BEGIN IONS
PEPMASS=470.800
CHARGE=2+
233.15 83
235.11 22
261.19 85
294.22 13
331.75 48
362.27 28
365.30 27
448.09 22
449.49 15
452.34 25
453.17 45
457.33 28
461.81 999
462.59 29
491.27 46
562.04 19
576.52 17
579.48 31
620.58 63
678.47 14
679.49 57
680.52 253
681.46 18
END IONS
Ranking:
* LFTLTALR[Label:13C(6)] (near certain)
Modifications: a heavy SILAC label on R8
Chemical formula: C38[13C]6H75N11O11
Monoisotopic mass: 939.5849 Da
Intensity explained: 81%
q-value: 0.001
Protein match: Glutamine--tRNA ligase (QARS1, P47897)
Residues: 516-523
Fragment matches: 233.15 = a2; 261.19 = b2; 294.22 = y2; 331.75 = y6-H2O 2+; 362.27 = b3; 365.30 = y3; 457.33 = b4-H2O; 461.81 = prec-H2O 2+; 579.48 = y5; 680.52 = y6; 681.46 = y6 M+1

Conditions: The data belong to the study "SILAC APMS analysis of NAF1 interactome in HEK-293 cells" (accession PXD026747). Sample species: Homo sapiens. Sample details: strain: Flp-In T-REx 293; material: cells; time: 3 h induction. Enzymatic digestion was performed using trypsin. The measurements were made on LTQ Orbitrap Elite. The fragment scans are low resolution (about ±0.5 m/z).